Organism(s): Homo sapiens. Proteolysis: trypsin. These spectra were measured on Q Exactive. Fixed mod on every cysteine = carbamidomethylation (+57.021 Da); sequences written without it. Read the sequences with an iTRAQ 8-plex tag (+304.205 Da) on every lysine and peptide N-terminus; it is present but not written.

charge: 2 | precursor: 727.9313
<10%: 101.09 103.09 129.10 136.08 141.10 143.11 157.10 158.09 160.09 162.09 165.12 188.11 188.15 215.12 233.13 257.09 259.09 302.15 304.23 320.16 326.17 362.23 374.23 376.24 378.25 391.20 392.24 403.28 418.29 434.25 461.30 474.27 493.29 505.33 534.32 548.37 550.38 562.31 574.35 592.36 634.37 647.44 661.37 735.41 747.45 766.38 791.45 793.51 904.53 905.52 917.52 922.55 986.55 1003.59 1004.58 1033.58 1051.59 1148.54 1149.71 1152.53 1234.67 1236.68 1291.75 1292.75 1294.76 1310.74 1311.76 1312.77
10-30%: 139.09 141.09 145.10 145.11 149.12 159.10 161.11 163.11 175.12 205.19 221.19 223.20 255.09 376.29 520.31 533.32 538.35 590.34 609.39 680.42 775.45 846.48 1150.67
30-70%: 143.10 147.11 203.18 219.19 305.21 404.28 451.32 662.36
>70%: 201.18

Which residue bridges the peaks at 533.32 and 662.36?
The gap amounts to 129.04; the matching residue is glutamate (E) at residue mass 129.04.

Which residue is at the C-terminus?
Lysine (K)

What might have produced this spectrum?
VEEIAASK, very high, 99%

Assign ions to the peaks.
404.28,b1
662.36,b3
451.32,y1
533.32,b2
846.48,b5
775.45,b4
680.42,y4
538.35,y2
609.39,y3
376.29,a1
634.37,a3
904.53,y6-18
1051.59,y7
917.52,b6
793.51,y5
592.36,y3-17
922.55,y6
505.33,a2
905.52,y6-17
747.45,a4
1033.58,y7-18
986.55,b7-18

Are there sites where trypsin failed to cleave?
None were missed.

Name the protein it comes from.
Large ribosomal subunit protein eL20 (RPL18A, Q02543), residues 129 to 136.

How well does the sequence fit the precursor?
Computed m/z 727.9374, giving -8.3 ppm error.

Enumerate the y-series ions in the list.
y1, y2, y3, y4, y5, y6 and y7.